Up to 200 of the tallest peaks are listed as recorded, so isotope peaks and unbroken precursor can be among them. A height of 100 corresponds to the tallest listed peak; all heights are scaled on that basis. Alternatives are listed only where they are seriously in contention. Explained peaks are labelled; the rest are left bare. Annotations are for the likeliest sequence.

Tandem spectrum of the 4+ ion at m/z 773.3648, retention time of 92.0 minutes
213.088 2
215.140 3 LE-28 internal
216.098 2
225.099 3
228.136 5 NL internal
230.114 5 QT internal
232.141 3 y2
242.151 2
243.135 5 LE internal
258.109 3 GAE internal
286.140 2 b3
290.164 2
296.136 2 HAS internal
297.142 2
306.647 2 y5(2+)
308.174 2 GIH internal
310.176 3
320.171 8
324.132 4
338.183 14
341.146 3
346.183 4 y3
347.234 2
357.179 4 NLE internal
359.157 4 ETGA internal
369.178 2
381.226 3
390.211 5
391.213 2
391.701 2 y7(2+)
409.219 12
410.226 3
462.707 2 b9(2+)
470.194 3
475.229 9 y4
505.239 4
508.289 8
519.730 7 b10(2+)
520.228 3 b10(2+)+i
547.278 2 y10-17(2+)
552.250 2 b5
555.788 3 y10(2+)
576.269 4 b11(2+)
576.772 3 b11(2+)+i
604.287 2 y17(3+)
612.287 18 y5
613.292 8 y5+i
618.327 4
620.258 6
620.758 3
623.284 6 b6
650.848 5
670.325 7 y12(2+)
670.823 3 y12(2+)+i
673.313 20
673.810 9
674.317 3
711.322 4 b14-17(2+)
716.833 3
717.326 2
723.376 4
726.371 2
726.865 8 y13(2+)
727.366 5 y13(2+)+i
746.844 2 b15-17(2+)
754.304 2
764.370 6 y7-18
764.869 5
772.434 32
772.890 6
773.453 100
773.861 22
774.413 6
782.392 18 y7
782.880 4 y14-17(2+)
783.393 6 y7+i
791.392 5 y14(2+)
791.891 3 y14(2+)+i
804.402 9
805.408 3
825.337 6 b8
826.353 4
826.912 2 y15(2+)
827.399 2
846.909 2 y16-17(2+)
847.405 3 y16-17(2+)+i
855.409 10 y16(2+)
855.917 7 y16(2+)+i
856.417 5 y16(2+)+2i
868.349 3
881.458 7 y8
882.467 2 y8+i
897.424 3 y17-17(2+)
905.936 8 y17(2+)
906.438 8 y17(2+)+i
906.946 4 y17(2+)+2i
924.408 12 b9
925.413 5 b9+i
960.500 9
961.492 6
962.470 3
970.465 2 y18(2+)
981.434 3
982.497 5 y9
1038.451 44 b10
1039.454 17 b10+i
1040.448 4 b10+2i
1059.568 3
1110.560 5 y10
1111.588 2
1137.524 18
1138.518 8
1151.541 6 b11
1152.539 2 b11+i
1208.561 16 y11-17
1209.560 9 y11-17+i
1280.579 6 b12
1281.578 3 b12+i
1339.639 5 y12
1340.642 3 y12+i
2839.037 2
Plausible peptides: {"AVDEHASDVNLETGAELNDQTVGIHENGR": 0.99}
Chemical formula: C126H200N40O51
Monoisotopic mass: 3089.4286 Da
Precursor error: +0.5 ppm
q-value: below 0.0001
From protein: STE20-like serine/threonine-protein kinase (Slk, O54988)
Organism: Mus musculus
Order taken from the database: A1-D3, E4-H5, S7-D8, N18-D19, G23-I24, G28-R29

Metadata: Sample from Mus musculus. The proteins had been digested by trypsin. Fragment spectra were generated by HCD and measured on Q Exactive Plus.